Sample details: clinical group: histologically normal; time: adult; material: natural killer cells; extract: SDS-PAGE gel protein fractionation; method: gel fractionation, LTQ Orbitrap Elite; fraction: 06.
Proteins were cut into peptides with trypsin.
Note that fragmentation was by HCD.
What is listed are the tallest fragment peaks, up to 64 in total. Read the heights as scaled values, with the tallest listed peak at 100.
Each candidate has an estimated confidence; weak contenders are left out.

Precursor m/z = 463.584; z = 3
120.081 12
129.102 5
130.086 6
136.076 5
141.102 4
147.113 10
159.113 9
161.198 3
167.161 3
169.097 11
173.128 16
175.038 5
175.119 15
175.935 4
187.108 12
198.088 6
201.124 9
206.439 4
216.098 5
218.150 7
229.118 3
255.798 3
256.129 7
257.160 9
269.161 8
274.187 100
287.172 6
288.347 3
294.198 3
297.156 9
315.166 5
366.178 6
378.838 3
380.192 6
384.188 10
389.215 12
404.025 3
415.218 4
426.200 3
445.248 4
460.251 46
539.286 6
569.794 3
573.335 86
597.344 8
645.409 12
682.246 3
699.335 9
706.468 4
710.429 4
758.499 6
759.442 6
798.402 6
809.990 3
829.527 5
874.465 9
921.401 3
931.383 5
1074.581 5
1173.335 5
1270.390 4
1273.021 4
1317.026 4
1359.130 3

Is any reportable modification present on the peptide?
No modification to report.

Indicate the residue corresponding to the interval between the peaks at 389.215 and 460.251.
Observed difference: 71.036. Matching residue: alanine (A). Residue mass: 71.037.

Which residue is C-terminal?
Arginine, i.e. R.

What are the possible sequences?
{"AGSVSLDSVLADVR": "near certain, 99%"}

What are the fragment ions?
m/z 159.113: internal SV-CO
m/z 169.097: internal SV-H2O
m/z 173.128: internal SL-CO
m/z 175.119: y1
m/z 187.108: internal SV
m/z 198.088: b3-H2O
m/z 201.124: internal SL
m/z 216.098: b3
m/z 229.118: internal LD
m/z 257.160: y2-NH3
m/z 274.187: y2
m/z 287.172: y5++
m/z 297.156: b4-H2O
m/z 315.166: b4
m/z 384.188: b5-H2O
m/z 389.215: y3
m/z 415.218: internal VSLD
m/z 460.251: y4
m/z 573.335: y5
m/z 699.335: b8-H2O
m/z 759.442: y7
m/z 798.402: b9-H2O
m/z 874.465: y8
m/z 1074.581: y10

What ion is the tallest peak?
The m/z 274.187 peak is y2, meaning the last 2 residues (VR), charge 1+.

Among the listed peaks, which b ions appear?
b3 and b4.

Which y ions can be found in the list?
y1, y2, y3, y4, y5, y7, y8 and y10.

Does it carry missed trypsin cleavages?
Zero.